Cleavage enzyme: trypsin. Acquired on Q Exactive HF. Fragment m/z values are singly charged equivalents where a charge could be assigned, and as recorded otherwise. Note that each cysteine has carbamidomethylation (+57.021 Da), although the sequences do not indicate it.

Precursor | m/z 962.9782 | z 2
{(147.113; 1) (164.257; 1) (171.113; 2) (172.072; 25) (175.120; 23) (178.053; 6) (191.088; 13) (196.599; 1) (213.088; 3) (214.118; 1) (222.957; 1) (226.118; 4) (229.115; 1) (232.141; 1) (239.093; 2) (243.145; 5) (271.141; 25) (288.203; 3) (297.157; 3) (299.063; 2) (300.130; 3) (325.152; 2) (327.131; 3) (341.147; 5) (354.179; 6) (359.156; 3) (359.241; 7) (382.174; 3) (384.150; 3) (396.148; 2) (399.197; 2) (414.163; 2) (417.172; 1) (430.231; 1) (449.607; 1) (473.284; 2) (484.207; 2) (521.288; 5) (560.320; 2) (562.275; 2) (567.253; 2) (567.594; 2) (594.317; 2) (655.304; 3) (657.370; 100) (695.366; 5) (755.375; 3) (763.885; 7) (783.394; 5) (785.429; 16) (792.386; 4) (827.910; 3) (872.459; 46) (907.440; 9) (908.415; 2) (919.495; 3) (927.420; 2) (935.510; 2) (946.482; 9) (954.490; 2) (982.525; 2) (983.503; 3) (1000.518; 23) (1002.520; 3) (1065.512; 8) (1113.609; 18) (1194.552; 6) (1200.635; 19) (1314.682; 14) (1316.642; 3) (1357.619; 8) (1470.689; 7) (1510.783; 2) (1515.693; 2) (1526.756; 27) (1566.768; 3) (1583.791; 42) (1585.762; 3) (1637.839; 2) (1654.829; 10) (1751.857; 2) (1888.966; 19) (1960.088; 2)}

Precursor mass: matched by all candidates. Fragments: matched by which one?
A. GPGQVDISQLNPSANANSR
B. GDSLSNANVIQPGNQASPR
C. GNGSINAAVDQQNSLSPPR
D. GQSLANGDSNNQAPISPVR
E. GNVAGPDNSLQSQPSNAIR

E
Matched b and y ions stand at 2 for A, 3 for B, 2 for C, 1 for D and 21 for E.

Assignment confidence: 0.99
Fragment ions: 171.113 internal VA, 172.072 b2, 175.120 y1, 213.088 internal PD, 214.118 internal NV, 226.118 internal QP, 243.145 a3, 271.141 b3, 288.203 y2, 325.152 b4-NH3, 327.131 internal PDN, 341.147 internal AGPD, 359.241 y3, 382.174 b5-NH3, 384.150 internal GPDN, 399.197 b5, 414.163 internal PDNS, 473.284 y4, 560.320 y5, 655.304 internal PDNSLQ, 657.370 y6, 755.375 y14-NH3^2, 763.885 y14^2, 783.394 y15-H2O^2, 785.429 y7, 792.386 y15^2, 827.910 y16^2, 872.459 y8, 907.440 b10-H2O, 908.415 b10-NH3, 983.503 y9-NH3, 1000.518 y9, 1113.609 y10, 1200.635 y11, 1314.682 y12, 1526.756 y14, 1566.768 y15-NH3, 1583.791 y15, 1654.829 y16